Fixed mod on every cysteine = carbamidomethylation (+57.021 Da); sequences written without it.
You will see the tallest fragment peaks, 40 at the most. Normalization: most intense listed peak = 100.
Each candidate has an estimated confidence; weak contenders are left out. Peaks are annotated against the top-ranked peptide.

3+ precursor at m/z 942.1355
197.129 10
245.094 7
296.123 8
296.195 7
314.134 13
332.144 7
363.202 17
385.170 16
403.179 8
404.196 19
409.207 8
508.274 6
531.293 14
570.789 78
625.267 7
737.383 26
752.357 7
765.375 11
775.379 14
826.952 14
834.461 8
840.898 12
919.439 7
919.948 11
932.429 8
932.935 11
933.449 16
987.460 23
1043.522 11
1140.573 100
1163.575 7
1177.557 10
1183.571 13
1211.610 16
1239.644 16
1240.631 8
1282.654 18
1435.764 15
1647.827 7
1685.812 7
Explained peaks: y3 +PCK = 404.20 | y9 = 1043.52 | y10 +P = 1140.57 | y10^2+ = 570.79 | y11 +V = 1239.64 | y13 +PV = 1435.76 | y15 +PD = 1647.83 | y23^2+ = 1211.61 | b3 +ETT = 332.14 | b4 +A = 403.18 | b8 = 765.38 | b12 = 1177.56 | b3-H2O = 314.13 | b4-H2O = 385.17 | a8 = 737.38 | int. PV = 197.13 | int. PM[+15.9949] = 245.09 | int. PVV = 296.20 | int. APPP = 363.20 | int. PDPV = 409.21 | int. PDPVV = 508.27 | int. PPPAPA = 531.29 | int. PAPM[+15.9949]PD = 625.27
Candidate: ETTAPPPAPAPM[+15.9949]PDPVVPPVSLQDPCK
Reliability: highly likely, 90%
Chemical formula: C125H198N30O40S2 | Theoretical neutral mass: 2823.3823 Da | Precursor mass error: +0.8 ppm | Explained intensity: 69% | Bonds covered: 9 of 26 | Source protein: Zinc finger protein 462 (ZNF462, Q96JM2) | Location: 191-217 | Organism: Homo sapiens | Order not shown by the fragments: E1-T3, P5-A8, P9-M12, P13-D14, P15-V16, P19-D24, P25-K27

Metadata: The sample originates from Homo sapiens. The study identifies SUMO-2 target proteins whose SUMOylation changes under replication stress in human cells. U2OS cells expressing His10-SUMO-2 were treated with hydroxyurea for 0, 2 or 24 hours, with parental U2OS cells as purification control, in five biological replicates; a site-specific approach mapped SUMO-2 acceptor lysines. Sample conditions: strain: U2OS; treatment: hydroxyurea; time: 2 h; extract: His10-SUMO-2 conjugate purification (denaturing). Proteolytic enzyme: trypsin. Peptide fragmentation: HCD.